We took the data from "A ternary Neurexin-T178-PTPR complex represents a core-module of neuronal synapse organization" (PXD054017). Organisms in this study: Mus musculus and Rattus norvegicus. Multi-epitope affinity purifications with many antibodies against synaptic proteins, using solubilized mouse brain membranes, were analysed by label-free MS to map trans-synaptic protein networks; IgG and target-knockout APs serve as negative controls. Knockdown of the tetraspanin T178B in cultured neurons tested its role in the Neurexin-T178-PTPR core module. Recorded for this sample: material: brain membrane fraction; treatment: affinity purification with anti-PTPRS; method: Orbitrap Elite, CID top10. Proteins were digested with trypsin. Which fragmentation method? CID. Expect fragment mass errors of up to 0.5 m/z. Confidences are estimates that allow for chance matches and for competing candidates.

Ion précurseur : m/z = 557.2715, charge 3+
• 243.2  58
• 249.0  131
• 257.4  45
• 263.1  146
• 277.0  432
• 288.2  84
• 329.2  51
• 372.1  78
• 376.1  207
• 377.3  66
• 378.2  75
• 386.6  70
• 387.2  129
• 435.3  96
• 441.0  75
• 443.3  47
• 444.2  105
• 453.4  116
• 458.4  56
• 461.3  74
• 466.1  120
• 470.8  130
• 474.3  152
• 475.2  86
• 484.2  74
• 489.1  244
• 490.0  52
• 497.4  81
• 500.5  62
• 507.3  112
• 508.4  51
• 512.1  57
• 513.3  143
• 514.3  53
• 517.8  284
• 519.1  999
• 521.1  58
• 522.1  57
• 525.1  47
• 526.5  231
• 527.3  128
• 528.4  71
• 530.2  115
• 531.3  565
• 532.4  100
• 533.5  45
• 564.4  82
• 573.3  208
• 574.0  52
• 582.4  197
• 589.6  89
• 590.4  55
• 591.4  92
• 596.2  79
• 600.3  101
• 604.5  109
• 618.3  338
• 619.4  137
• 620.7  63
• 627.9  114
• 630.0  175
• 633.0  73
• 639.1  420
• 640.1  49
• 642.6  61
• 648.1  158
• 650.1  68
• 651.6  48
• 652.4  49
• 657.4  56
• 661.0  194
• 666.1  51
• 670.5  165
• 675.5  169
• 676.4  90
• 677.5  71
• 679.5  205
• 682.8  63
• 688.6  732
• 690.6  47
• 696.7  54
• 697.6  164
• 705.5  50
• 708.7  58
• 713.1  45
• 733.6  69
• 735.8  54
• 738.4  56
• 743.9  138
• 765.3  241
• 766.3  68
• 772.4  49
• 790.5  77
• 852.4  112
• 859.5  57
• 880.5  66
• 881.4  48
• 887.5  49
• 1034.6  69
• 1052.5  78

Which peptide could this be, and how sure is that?
FEVIEFDDGSGSVLR (high)

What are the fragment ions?
288.2 is y2; 387.2 is y3; 474.3 is y4; 531.3 is y5; 453.4 is y9 2+; 591.4 is y11 2+; 648.1 is y12 2+; 697.6 is y13 2+; 277.0 is b2; 376.1 is b3; 765.3 is b6; 880.5 is b7; 513.3 is y5-H2O; 582.4 is y11-H2O 2+; 249.0 is a2; 489.1 is b4 or b8-H2O 2+; 517.8 is b9-H2O 2+ or y10-H2O 2+; 600.3 is y6-H2O or b5-H2O; 618.3 is y6 or b5; 532.4 is y5 isotope; 766.3 is b6 isotope; 881.4 is b7 isotope

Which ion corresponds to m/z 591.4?
m/z 591.4 is due to y11 2+, that is, the last 11 residues (EFDDGSGSVLR), charge 2+.

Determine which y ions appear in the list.
y2, y3, y4, y5, y9, y11, y12 and y13.

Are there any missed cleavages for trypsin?
Zero missed sites.

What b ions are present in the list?
b2, b3, b6 and b7.